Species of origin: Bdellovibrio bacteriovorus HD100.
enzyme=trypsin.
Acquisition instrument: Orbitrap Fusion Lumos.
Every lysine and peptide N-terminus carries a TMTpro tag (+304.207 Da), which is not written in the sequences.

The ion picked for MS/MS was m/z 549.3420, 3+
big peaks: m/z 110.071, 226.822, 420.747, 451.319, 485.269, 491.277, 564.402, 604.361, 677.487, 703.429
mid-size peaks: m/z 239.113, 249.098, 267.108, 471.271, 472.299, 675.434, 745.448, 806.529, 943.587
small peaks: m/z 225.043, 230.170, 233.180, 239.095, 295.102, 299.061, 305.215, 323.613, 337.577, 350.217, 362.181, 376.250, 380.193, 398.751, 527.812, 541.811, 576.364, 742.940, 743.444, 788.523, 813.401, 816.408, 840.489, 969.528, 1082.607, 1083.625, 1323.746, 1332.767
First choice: ADLVHEILK (secure, 99%)
Modified residues: only the fixed ones | Molecular formula: C63[13C]14H130N14[15N]4O20 | Error: -1.1 ppm | Matched intensity: 86% | Cleavages seen: 8 of 8 | Residues the ladder does not order: none
Fragment annotation:
y1	451.32
y2	564.40
y3	677.49
y4	806.53
y5	943.59
y5²⁺	472.30
b1	376.25
b2	491.28
b3	604.36
b4	703.43
b5	840.49
b5²⁺	420.75
b6	969.53
b6²⁺	485.27
b7	1082.61
b7²⁺	541.81
y4-H2O	788.52
a3	576.36
a4	675.43
int. HE-CO	239.11
int. HE-H2O	249.10
int. HE	267.11
int. LVH	350.22
int. HEI-H2O	362.18
int. HEI	380.19
H immonium	110.07
cleaved tag	305.22